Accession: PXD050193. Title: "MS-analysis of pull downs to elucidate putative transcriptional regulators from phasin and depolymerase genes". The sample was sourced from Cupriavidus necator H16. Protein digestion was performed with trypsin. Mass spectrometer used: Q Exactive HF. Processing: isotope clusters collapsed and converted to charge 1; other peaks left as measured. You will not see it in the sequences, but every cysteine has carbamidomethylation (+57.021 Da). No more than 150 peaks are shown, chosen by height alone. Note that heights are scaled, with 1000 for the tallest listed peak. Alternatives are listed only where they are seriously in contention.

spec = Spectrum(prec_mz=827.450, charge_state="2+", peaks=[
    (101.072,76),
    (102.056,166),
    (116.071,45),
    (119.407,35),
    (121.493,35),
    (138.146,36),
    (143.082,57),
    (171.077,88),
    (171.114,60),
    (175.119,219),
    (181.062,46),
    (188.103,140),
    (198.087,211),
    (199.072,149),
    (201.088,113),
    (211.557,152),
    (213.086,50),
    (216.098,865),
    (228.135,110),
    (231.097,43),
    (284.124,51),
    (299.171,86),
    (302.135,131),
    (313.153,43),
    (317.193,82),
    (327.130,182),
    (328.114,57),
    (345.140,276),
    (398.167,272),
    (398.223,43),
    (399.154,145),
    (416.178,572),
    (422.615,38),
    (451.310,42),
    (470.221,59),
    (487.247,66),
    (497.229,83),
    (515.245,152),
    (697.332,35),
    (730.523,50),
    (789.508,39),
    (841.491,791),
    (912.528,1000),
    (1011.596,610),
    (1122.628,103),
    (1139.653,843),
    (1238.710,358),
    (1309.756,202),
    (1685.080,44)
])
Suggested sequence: NTEAVQVAPNTLVAAR 0.99
Calculated mass: 1652.8846 Da | Matched intensity: 86% | From protein: Periplasmic chaperone PpiD (H16_A1499, Q0KBJ0) | Organism: Cupriavidus necator | Observed mass: 1652.885 Da | Order not shown by the fragments: N1-T2, P9-V13
Marked peaks: y1 (175.12), y3 (317.19), y8 (841.49), y9 (912.53), y10 (1011.60), y11 (1139.65), y13 (1309.76), b2 (216.10), b3 (345.14), b4 (416.18), b5 (515.25), y11-NH3 (1122.63), b2-H2O (198.09), b2-NH3 (199.07), b3-H2O (327.13), b3-NH3 (328.11), b4-H2O (398.17), b4-NH3 (399.15), a2 (188.10), int AA (143.08), int AV (171.11), int EA (201.09), int TE-H2O (213.09), int VQ (228.14), int TE (231.10), int TEA-H2O (284.12), int AVQ (299.17), int TEA (302.14), int PNT (313.15), imm. Q (101.07), imm. E (102.06)